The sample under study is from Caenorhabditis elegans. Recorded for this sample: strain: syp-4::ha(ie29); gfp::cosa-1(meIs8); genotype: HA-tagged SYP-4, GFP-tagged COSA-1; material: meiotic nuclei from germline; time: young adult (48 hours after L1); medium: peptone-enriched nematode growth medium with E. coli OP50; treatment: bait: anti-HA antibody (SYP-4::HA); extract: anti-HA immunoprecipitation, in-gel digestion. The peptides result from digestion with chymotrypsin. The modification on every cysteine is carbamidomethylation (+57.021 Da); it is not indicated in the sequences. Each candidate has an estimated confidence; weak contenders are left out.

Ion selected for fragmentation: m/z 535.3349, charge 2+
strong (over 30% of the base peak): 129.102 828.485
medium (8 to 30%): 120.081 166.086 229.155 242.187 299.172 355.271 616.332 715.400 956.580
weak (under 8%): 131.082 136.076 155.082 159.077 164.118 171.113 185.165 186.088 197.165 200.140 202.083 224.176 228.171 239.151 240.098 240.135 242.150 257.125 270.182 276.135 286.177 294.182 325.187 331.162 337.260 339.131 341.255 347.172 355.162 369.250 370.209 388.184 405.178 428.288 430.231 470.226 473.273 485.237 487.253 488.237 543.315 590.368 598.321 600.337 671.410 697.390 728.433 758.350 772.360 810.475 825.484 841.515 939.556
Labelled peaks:
  224.18 b2-H2O+
  229.16 y2+
  242.19 b2+
  286.18 y3+
  331.16 internal KSD
  337.26 b3-H2O+
  341.26 internal KIV
  355.27 b3+
  388.18 internal KSDG
  428.29 internal IVKS
  430.23 internal VKSD
  470.23 y5-H2O+
  488.24 y5+
  598.32 y6-H2O+
  616.33 y6+
  697.39 y7-H2O+
  715.40 y7+
  810.48 y8-H2O+
  828.49 y8+
  841.52 b8+
  939.56 y9-NH3+
  956.58 y9+
Top hit: IKIVKSDGPI (prob. 99%)
Elemental formula: C49H88N12O14; Theoretical neutral mass: 1068.6543 Da; Bond coverage: 7 of 9; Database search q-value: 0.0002; Precursor neutral mass: 1068.655 Da; Peptide ends: one end was not made by the enzyme; Order taken from the database: S6-D7, P9-I10